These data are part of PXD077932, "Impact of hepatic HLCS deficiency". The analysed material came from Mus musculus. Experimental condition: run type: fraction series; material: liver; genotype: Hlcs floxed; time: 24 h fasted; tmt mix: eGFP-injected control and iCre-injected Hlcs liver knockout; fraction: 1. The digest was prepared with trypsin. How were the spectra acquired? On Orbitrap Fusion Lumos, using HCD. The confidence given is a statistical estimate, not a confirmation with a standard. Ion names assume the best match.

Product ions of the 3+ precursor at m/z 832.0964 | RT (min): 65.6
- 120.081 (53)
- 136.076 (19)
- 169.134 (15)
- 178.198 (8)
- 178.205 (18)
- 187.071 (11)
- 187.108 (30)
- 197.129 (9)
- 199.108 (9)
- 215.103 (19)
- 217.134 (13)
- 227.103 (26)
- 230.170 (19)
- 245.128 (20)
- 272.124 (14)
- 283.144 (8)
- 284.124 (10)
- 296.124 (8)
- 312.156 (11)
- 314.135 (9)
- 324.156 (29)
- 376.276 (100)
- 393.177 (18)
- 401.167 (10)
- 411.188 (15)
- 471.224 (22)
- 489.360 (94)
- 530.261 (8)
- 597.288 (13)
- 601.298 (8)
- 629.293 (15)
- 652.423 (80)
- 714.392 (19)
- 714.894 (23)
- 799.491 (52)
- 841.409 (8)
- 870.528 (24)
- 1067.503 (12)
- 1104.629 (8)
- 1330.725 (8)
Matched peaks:
ion	m/z
y1 +K[TMT6plex]	376.276
y2 +I	489.360
y3 +Y	652.423
y4 +F	799.491
y5 +A	870.528
y7 +SF	1104.629
y9 +PE	1330.725
y10++ +P	714.392
b2 +DV	215.103
b3 +G	272.124
b4 +E	401.167
b6 +PV	597.288
b8 +PF	841.409
b10 +PE	1067.503
a2	187.108
internal-PV-CO	169.134
internal-GE	187.071
internal-PV	197.129
internal-EP-CO	199.108
internal-PF-CO	217.134
internal-EP	227.103
internal-PF	245.128
internal-GEP	284.124
internal-PES-H2O	296.124
internal-PES	314.135
internal-PEP	324.156
internal-PPES	411.188
internal-PFPE	471.224
internal-PPESFA	629.293
F immonium	120.081
Y immonium	136.076
whole tag	230.170
y10++ isotope	714.894
Top candidate: DVGEPVPFPEPPESFAFYIK[TMT6plex]
ID confidence: 99%
Also possible: -
Mods: a TMT 6/10/11-plex tag on K20; Formula: C118[13C]4H173N22[15N]O33; Intensity explained: 91%; Bonds covered: 13 of 19; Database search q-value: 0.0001; Organism: Mus musculus; Order not shown by the fragments: D1-V2, P5-V6, P7-F8, P9-E10, P12-E13, S14-F15